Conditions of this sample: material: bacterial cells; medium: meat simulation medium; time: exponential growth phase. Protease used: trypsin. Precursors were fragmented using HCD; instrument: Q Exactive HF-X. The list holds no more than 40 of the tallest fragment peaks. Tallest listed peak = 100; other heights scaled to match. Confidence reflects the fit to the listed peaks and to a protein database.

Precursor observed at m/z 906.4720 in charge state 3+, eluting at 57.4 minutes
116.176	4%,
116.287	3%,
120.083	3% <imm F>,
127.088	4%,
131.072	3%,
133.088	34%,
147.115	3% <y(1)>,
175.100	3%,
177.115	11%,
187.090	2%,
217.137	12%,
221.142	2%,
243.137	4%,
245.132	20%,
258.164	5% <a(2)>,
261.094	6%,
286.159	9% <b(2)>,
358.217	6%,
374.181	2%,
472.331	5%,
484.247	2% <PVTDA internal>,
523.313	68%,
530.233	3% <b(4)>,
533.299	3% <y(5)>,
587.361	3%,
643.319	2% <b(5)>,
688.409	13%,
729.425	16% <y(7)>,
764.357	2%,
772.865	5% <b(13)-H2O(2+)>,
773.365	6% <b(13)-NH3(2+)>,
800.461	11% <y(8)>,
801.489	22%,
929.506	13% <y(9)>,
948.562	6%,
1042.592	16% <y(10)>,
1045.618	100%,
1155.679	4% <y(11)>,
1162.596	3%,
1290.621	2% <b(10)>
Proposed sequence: VWEDIQKDFENGTIIEAPVTDAVK
Assignment confidence: 0.90
PTMs: none | Monoisotopic mass: 2716.3596 Da | Explained intensity: 23% | Cleavages seen: 11 of 23 | Residues the ladder does not order: V1-W2, E3-D4, Q6-E10, N11-T13, P18-V19, T20-V23